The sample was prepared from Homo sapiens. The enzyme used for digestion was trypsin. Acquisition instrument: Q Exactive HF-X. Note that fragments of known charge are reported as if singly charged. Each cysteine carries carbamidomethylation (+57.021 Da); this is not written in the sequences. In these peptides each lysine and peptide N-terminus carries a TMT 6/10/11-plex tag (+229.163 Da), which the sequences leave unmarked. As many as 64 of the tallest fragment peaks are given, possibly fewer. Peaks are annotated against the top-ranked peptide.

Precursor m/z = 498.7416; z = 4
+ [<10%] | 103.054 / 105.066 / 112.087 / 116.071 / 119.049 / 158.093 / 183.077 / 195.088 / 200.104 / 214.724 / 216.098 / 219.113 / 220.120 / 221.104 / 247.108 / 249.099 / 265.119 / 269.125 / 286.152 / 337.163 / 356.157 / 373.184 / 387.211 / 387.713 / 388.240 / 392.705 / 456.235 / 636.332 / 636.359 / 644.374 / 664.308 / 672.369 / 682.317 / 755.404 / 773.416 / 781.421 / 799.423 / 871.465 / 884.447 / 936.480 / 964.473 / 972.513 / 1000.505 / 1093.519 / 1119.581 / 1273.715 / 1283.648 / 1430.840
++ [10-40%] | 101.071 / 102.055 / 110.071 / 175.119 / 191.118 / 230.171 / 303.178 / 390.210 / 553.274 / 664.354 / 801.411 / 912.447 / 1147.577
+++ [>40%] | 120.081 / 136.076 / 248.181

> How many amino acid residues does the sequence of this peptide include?
14 residues.

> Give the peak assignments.
101.071,immonium Q
102.055,immonium E
110.071,immonium H
112.087,immonium R-NH3
120.081,immonium F
136.076,immonium Y
158.093,y1-NH3
175.119,y1
195.088,internal HG
200.104,internal AQ
216.098,internal SQ
230.171,tag ion
286.152,y2-NH3
303.178,y2
337.163,internal AQH
373.184,y3-NH3
390.210,y3
553.274,y4
664.308,y5-H2O
682.317,y5
871.465,b6
1119.581,a8
1147.577,b8

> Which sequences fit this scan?
FAQHGTFEYEYSQR
Confidence: 99%